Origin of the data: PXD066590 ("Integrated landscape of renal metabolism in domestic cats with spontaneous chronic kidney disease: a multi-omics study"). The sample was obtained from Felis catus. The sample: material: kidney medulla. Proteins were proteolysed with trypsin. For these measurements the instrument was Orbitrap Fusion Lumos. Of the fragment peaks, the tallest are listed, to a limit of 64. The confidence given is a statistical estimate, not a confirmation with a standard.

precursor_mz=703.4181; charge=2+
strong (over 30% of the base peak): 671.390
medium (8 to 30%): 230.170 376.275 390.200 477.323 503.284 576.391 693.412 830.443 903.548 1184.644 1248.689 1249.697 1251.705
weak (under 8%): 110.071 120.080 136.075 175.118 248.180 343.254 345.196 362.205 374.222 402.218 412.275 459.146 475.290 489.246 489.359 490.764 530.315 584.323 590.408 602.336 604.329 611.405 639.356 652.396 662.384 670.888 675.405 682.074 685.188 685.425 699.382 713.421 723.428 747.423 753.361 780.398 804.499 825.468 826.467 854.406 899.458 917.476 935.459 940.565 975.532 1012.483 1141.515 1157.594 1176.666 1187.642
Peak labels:
376.275 y1
489.359 y2
576.391 y3
804.499 y5
345.196 b1
402.218 b2
489.246 b3
602.336 b4
830.443 b6
917.476 b7
584.323 b4-H2O
899.458 b7-H2O
374.222 a2
230.170 cleaved tag
Hits:
- [TMT6plex]-DGSLIDSIK[TMT6plex] | 0.99
Formula: C56[13C]8H110N12[15N]2O20; Calculated mass: 1404.8230 Da; Bond coverage: 7 of 8; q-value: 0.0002; Species: Felis catus; Observed mass: 1404.822 Da